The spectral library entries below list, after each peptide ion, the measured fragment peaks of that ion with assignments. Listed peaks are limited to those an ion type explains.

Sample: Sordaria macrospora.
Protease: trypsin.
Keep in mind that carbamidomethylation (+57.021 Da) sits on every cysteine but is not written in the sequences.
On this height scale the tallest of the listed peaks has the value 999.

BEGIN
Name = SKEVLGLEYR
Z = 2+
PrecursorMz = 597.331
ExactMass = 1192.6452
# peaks
"86.097","25" "imm(L/I)";
"171.114","46" "LG internal";
"175.119","81" "y1";
"198.124","74" "b2-H2O";
"199.108","40" "b2-NH3";
"201.124","18" "EV-CO internal";
"216.135","365" "b2";
"229.119","25" "EV internal";
"300.156","15" "GLE internal";
"321.158","30" "y2-NH3";
"327.167","132" "b3-H2O";
"338.183","199" "y2";
"342.203","17" "EVL internal";
"345.177","221" "b3";
"357.216","17" "KEV internal";
"399.225","18" "EVLG internal";
"413.242","13" "LGLE internal";
"416.252","48" "a4";
"426.235","20" "b4-H2O";
"444.246","120" "b4";
"467.225","59" "y3";
"470.298","10" "KEVL internal";
"529.338","40" "a5";
"553.817","55" "y9^2";
"557.333","69" "b5";
"580.307","59" "y4";
"588.323","13" "prec-H2O^2";
"637.329","635" "y5";
"733.394","29" "y6-NH3";
"750.416","714" "y6";
"849.485","619" "y7";
"960.519","84" "y8-H2O";
"978.525","999" "y8"
END
Chance of being right: 99%

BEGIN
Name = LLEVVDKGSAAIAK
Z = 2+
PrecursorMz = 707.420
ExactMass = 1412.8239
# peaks
"129.102","503" "y1-H2O";
"130.087","193" "y1-NH3";
"147.113","386" "y1";
"199.180","880" "a2";
"200.140","119" "y2-H2O";
"201.124","136" "y2-NH3";
"218.150","657" "y2";
"227.175","978" "b2";
"229.118","132" "EV internal";
"243.133","166" "LE internal";
"287.134","80" "GSAA internal";
"331.233","105" "y3";
"342.203","190" "LEV internal";
"356.218","879" "b3";
"400.218","41" "VDKG internal";
"402.271","39" "y4";
"427.291","123" "a4";
"441.271","114" "LEVV internal";
"455.286","364" "b4";
"473.309","49" "y5";
"480.279","54" "y10^2";
"529.814","155" "y11^2";
"554.350","38" "b5";
"560.340","35" "y6";
"585.327","72" "y12-H2O^2";
"594.339","170" "y12^2";
"599.345","31" "y7-H2O";
"617.363","506" "y7";
"650.876","114" "y13^2";
"669.384","46" "b6";
"745.457","395" "y8";
"842.479","35" "y9-H2O";
"860.483","747" "y9";
"941.529","46" "b9";
"959.549","999" "y10";
"1012.564","58" "b10";
"1058.614","337" "y11";
"1083.595","291" "b11";
"1169.647","85" "y12-H2O";
"1187.664","453" "y12"
END
Chance of being right: 99%

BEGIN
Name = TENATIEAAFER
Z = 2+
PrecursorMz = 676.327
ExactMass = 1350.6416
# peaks
"120.079","27" "imm(F)";
"158.092","92" "y1-NH3";
"175.119","174" "y1";
"203.103","422" "a2";
"213.087","42" "b2-H2O";
"231.097","452" "b2";
"287.134","57" "y2-NH3";
"304.162","50" "y2";
"345.139","200" "b3";
"388.180","23" "a4";
"398.168","71" "b4-H2O";
"416.175","130" "b4";
"451.234","130" "y3";
"499.212","80" "b5-H2O";
"517.225","22" "b5";
"522.269","178" "y4";
"552.278","22" "y10-H2O^2";
"593.304","399" "y5";
"612.299","39" "b6-H2O";
"704.337","66" "y6-H2O";
"722.346","926" "y6";
"835.428","744" "y7";
"936.479","999" "y8";
"1007.515","429" "y9";
"1103.551","42" "y10-H2O";
"1104.526","47" "y10-NH3";
"1121.554","593" "y10"
END
Chance of being right: 99%

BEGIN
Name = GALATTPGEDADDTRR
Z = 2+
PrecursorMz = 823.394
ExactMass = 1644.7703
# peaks
"175.119","632" "y1";
"242.150","597" "b3";
"256.128","79" "TPG internal";
"285.192","160" "a4";
"313.187","238" "b4";
"396.225","211" "b5-H2O";
"399.151","225" "PGED internal";
"414.236","71" "b5";
"432.267","914" "y3";
"497.271","668" "b6-H2O";
"515.284","205" "b6";
"529.284","112" "y4-H2O";
"547.293","464" "y4";
"557.248","115" "y10-H2O^2";
"557.740","108" "y10-NH3^2";
"566.256","914" "y10^2";
"616.776","162" "y11^2";
"667.299","117" "y12^2";
"702.826","284" "y13^2";
"715.350","302" "y6-H2O";
"733.356","601" "y6";
"759.366","79" "y14^2";
"814.389","724" "prec-H2O^2";
"848.388","213" "y7";
"913.413","90" "b10";
"1113.477","859" "y10-H2O";
"1131.503","999" "y10";
"1214.516","317" "b13";
"1232.536","79" "y11";
"1315.568","208" "b14";
"1333.603","147" "y12";
"1387.598","123" "y13-NH3";
"1471.668","186" "b15"
END
Chance of being right: 99%